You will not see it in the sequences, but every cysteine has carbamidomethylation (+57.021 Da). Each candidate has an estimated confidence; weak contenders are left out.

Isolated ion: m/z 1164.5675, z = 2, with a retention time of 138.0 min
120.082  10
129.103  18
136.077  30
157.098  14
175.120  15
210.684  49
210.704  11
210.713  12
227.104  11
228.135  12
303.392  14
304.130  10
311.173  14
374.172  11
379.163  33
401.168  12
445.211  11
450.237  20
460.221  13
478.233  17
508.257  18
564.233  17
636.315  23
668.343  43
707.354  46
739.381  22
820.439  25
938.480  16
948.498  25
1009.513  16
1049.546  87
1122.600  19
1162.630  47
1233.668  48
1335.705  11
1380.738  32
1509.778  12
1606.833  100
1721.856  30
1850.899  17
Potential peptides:
1. ASYGVEDPEFAITQLAQTTMR, 99%
Modifications: none
Elemental formula: C101H158N26O35S
Theoretical neutral mass: 2327.1104 Da
Mass error: +4.3 ppm
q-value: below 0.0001
Order not fixed by the main ion series: A1-G4, T18-M20
Fragment matches: y14 1606.833, y9 1049.546, y11 1233.668, y10 1162.630, y6 707.354, b4 379.163, y12 1380.738, y15 1721.856, immonium Y 136.077, y7 820.439, y8 948.498, y5 636.315, a5 450.237, y4 508.257, int GV-28 129.103, b5 478.233, y16 1850.899, y1 175.120, int GV 157.098, b5-18 460.221, int GVED 401.168, y13 1509.778, int PEFA 445.211, int PE 227.104, int PEF 374.172, b3-18 304.130, immonium F 120.082

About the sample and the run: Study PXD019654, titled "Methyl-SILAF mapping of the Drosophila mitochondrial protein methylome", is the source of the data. The sample was prepared from Drosophila melanogaster. The digesting enzyme was trypsin. Spectra were acquired by HCD fragmentation.